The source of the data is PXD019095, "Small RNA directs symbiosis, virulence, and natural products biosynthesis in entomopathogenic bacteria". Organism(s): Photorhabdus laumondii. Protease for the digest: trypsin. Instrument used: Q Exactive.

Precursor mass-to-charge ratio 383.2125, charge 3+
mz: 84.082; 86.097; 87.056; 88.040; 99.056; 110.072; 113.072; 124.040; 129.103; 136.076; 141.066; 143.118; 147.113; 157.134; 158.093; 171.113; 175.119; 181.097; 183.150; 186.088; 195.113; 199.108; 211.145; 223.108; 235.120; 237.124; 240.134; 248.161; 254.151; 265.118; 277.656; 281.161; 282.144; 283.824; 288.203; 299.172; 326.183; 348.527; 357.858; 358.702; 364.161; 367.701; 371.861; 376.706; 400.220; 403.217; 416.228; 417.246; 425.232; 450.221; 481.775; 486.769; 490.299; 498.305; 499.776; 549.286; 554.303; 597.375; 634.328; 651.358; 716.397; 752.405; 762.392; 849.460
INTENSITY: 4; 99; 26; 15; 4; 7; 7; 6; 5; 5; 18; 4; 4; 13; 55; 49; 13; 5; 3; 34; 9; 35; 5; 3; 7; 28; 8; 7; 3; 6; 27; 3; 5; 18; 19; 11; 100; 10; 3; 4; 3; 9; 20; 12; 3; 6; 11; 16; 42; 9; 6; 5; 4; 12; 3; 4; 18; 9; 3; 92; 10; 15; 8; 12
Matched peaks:
m/z 175.119: y1 +R
m/z 288.203: y2 +I
m/z 417.246: y3 +E
m/z 554.303: y4 +H
m/z 277.656: y4(2+)
m/z 651.358: y5 +P
m/z 326.183: y5(2+)
m/z 752.405: y6 +T
m/z 376.706: y6(2+)
m/z 849.460: y7 +P
m/z 425.232: y7(2+)
m/z 283.824: y7(3+)
m/z 481.775: y8(2+) +L
m/z 186.088: b2 +NA
m/z 299.172: b3 +L
m/z 400.220: y3-17
m/z 634.328: y5-17
m/z 367.701: y6-18(2+)
m/z 416.228: y7-18(2+)
m/z 281.161: b3-18
m/z 282.144: b3-17
m/z 87.056: a1
m/z 158.093: a2
m/z 171.113: internal PT-28
m/z 181.097: internal PT-18
m/z 183.150: internal LP-28
m/z 199.108: internal PT
m/z 211.145: internal LP
m/z 235.120: internal PH
m/z 364.161: internal PHE
m/z 86.097: immonium L/I
m/z 110.072: immonium H
Candidate peptides:
#1 NALPTPHEIR | 0.99
Modified residues: none | Elemental formula: C50H82N16O15 | Bond coverage: 8 of 9 | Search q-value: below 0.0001 | Protein: ATP-dependent Clp protease ATP-binding subunit ClpX (clpX, Q7N0L4) | Protein positions: 62-71 | Precursor neutral mass: 1146.616 Da | Order not fixed by the main ion series: N1-A2